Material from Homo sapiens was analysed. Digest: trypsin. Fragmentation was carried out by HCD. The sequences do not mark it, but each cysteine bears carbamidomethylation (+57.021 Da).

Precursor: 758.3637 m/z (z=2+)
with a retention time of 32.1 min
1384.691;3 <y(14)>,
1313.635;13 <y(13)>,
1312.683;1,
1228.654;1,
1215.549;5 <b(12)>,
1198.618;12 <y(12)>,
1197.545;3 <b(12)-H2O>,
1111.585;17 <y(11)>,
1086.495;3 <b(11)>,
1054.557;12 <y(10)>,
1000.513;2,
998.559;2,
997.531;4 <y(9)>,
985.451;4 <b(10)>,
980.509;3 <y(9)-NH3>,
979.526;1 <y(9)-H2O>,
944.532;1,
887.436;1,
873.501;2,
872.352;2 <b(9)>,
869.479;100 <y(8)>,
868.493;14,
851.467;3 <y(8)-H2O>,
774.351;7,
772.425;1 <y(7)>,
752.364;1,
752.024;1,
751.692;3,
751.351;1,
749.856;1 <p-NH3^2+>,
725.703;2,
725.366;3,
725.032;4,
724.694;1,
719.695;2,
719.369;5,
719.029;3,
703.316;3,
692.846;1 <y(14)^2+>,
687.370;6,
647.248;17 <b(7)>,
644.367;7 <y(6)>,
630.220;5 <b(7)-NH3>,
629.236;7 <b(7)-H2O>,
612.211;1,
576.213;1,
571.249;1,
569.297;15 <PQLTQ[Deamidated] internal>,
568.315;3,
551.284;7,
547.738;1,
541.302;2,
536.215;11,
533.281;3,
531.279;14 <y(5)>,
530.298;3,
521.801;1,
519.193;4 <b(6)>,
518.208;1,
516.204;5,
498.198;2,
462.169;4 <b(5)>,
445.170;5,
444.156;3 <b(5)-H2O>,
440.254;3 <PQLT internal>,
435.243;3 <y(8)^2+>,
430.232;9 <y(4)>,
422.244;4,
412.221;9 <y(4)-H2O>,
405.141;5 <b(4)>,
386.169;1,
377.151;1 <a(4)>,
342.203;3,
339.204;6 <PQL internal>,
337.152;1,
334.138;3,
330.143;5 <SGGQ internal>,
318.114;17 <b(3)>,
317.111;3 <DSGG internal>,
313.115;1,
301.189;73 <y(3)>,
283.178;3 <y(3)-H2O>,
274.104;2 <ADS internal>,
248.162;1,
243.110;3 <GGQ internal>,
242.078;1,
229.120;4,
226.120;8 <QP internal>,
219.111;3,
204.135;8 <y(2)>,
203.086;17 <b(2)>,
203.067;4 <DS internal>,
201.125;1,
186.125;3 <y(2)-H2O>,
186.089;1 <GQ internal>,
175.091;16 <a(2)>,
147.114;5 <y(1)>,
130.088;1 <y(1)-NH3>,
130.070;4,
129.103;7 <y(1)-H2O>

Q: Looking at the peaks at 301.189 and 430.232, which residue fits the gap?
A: The difference is 129.043, which corresponds to glutamine (Q) with deamidation, residue mass 129.043.

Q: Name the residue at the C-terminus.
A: K (lysine).

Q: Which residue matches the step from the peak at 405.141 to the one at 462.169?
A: Between the peaks lies a gap of 57.028, matching glycine (G), for which the residue mass is 57.021.

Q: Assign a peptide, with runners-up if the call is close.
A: MADSGGQPQLTQ[Deamidated]PGK
Confidence: very high, 99%
Alternatives: none close

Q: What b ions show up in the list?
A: b2, b3, b4, b5, b6, b7, b9, b10, b11 and b12.